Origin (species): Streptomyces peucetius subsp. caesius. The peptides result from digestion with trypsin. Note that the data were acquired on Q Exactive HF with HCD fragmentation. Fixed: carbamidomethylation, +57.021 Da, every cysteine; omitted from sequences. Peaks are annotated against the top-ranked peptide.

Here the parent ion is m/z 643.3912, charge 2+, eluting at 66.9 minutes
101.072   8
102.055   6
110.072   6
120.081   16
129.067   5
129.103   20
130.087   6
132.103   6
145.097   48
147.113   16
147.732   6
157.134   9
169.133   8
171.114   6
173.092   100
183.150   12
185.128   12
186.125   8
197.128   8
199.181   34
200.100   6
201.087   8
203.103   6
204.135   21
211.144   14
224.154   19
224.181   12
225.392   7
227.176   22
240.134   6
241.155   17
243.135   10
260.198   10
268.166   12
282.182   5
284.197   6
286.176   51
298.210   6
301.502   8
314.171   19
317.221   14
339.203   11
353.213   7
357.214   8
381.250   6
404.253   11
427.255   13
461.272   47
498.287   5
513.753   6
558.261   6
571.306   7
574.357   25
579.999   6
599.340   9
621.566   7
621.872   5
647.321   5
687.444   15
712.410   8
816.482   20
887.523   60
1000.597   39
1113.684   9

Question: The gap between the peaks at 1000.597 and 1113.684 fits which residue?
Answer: They sit 113.087 apart, and that matches leucine or isoleucine (L/I) (residue mass 113.084).

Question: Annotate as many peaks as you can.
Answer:
| m/z | ion |
|---|---|
| 102.055 | E immonium |
| 129.103 | y1-H2O |
| 130.087 | y1-NH3 |
| 145.097 | a2 |
| 147.113 | y1 |
| 157.134 | int(AI-CO) |
| 171.114 | int(IG) |
| 173.092 | b2 |
| 185.128 | int(AI) |
| 186.125 | y2-H2O |
| 199.181 | int(IL-CO) |
| 201.087 | int(AE) |
| 204.135 | y2 |
| 227.176 | int(IL) |
| 243.135 | int(EL) |
| 268.166 | b3-H2O |
| 284.197 | int(LIG) |
| 286.176 | b3 |
| 298.210 | int(AIL) |
| 314.171 | int(LAE) |
| 317.221 | y3 |
| 381.250 | b4-H2O |
| 404.253 | y4 |
| 427.255 | int(ILAE) |
| 461.272 | y5 |
| 574.357 | y6 |
| 599.340 | b6 |
| 687.444 | y7 |
| 816.482 | y8 |
| 887.523 | y9 |
| 1000.597 | y10 |
| 1113.684 | y11 |

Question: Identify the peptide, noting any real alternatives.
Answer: TAILAELIGSLGK
Assignment confidence: secure, 99%